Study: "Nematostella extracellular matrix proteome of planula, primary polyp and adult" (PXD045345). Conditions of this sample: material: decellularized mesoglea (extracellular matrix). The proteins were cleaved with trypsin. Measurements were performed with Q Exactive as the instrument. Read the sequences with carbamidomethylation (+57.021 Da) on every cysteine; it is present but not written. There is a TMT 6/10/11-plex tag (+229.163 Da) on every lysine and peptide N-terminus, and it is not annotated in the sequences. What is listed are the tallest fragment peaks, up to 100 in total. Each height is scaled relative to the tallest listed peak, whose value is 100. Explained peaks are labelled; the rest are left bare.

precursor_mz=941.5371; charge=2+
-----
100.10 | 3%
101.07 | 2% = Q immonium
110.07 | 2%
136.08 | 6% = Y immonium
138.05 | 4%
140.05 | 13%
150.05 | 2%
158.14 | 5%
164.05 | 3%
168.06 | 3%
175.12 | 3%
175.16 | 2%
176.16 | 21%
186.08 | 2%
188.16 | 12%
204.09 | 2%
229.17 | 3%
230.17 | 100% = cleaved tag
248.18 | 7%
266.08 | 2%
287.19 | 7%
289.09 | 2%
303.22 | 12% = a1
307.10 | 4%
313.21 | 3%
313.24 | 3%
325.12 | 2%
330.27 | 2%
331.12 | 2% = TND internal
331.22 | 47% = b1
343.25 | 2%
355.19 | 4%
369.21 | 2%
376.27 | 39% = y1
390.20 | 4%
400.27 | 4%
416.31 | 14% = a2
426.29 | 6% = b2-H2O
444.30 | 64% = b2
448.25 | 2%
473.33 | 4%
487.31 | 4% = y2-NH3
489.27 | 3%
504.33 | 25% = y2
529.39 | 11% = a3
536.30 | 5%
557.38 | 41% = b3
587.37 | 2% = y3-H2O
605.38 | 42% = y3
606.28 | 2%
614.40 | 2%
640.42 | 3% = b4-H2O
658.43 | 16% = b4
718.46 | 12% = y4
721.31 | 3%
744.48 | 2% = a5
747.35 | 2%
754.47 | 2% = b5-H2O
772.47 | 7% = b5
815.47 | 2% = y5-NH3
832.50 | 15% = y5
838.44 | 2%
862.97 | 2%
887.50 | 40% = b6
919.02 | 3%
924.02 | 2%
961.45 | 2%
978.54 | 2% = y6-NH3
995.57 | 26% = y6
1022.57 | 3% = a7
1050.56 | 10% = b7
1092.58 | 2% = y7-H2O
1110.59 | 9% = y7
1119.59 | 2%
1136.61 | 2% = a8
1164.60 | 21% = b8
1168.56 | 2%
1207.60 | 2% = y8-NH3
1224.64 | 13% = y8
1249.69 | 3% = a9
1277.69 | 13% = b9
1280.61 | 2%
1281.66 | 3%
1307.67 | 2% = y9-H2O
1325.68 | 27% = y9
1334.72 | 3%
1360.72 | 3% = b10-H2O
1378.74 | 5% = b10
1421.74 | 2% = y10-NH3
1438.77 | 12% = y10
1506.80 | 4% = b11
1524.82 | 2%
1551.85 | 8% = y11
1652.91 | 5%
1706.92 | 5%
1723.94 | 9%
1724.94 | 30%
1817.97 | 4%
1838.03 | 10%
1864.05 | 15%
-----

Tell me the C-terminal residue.
K (lysine).

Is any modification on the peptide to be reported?
Negative.

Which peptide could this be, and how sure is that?
* TLITNDYNITQK (confidence 99%)